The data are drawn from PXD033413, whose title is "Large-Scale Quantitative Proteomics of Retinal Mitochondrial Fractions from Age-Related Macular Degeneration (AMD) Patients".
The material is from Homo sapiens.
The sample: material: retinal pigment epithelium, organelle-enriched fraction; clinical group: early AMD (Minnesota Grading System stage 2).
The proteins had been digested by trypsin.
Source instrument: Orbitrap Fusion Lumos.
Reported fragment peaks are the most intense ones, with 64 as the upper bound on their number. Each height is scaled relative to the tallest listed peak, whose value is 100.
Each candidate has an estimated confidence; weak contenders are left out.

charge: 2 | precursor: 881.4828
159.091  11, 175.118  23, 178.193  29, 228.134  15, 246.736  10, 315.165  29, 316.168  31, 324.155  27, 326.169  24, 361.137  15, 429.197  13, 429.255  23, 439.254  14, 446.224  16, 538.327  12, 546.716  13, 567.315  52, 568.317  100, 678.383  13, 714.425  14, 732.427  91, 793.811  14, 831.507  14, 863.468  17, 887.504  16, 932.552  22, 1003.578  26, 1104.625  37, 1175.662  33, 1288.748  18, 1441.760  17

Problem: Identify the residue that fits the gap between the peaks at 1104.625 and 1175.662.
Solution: Measured gap 71.037 versus residue mass 71.037: a match to alanine (A).

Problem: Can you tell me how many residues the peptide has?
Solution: The peptide is 17 residues long.

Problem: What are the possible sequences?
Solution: SSEGLLATATVPLDLFK - 99%

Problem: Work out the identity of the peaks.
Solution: 326.169 is int. PLD, 361.137 is b4, 439.254 is int. PLDL, 714.425 is y6-H2O, 732.427 is y6, 932.552 is y8, 1003.578 is y9, 1104.625 is y10, 1175.662 is y11, 1288.748 is y12

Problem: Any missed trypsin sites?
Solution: It has none.